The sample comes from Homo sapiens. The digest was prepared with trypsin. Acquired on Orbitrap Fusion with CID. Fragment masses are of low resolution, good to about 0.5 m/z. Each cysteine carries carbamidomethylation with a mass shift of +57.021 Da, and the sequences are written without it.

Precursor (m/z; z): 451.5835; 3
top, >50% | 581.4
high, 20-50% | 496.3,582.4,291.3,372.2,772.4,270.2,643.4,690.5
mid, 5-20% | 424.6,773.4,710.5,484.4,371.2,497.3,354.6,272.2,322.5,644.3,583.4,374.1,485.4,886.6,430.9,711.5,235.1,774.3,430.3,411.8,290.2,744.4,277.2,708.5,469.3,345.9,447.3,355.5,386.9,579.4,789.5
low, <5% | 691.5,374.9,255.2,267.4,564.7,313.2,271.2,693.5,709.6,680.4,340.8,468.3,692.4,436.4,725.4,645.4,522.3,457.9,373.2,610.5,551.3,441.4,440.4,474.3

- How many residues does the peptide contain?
  Number of residues: 11.

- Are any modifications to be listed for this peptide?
  Yes, oxidation on M5.

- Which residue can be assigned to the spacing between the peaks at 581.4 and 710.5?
  The spacing comes out at 129.1. That corresponds to glutamate (E), residue mass 129.0.

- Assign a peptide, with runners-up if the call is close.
  RLPEM(+15.99)EPLVPR
Reliability: near certain

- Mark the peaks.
  - 255.2: y2-NH3
- 270.2: b2
- 272.2: y2
- 291.3: y5(2+)
- 322.5: b5(2+)
- 371.2: y3
- 386.9: b6(2+)
- 484.4: y4
- 496.3: b4
- 497.3: b4+i
- 581.4: y5
- 582.4: y5+i
- 643.4: b5
- 644.3: b5+i
- 693.5: y6-NH3
- 710.5: y6
- 711.5: y6+i
- 772.4: b6

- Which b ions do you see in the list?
  b2, b4, b5 and b6.

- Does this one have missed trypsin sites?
  Total missed: 1 (after R1).

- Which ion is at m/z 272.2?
  The peak at m/z 272.2 is y2: the last 2 residues (PR), charge 1+.

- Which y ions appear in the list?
  y2, y3, y4, y5 and y6.